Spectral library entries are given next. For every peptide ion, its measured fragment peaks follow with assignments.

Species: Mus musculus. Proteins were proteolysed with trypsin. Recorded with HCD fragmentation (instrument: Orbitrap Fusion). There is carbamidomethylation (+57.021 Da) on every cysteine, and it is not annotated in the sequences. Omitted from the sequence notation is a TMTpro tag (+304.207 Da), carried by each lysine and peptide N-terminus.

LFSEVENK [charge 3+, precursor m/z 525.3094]
```
102.055 28 "Imm-E"
110.071 8
120.081 19 "Imm-F"
149.545 8
149.555 11
149.565 20
149.576 9
194.648 8
199.071 13
201.123 11 "int. EV-CO"
229.118 6 "int. EV"
230.170 14
305.215 34 "intact tag"
307.186 7
348.208 10
388.289 22
390.305 12 "a1"
404.285 8
418.300 51 "b1"
451.321 65 "y1"
508.343 17
518.327 13
519.317 11
538.353 7
548.339 9 "y2-NH3"
564.362 9
565.367 85 "b2"
631.413 16
634.390 37 "b3-H2O"
652.401 35 "b3"
666.380 8
676.396 9 "y3-H2O"
677.383 8 "y3-NH3"
694.408 33 "y3"
753.449 25 "a4"
763.433 16 "b4-H2O"
775.431 7
780.428 24
781.444 100 "b4"
880.512 11 "b5"
```
Confidence: 0.99

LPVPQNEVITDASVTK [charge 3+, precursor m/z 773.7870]
```
173.493 5
173.503 17
226.119 10 "int. PQ"
244.093 6 "int. NE"
303.203 6
305.216 7 "intact tag"
340.163 13 "int. PQN"
388.290 5
390.305 5 "a1"
417.299 4
418.301 30 "b1"
441.211 5
451.322 28 "y1"
469.206 31 "int. PQNE"
477.293 5
503.355 5
540.280 5
541.815 33
548.379 4
552.371 54 "y2"
568.275 9 "int. PQNEV"
586.429 7 "a3"
591.349 4
605.397 6
606.364 4
613.420 10
614.423 100 "b3"
651.440 12 "y3"
677.400 7
738.472 15 "y4"
748.438 4
809.508 6 "y5"
839.535 8 "b5"
924.534 8 "y6"
947.409 4
1025.585 11 "y7"
1082.620 8 "b7"
1138.672 5 "y8"
1181.687 5 "b8"
1375.622 4
```
Confidence: 0.99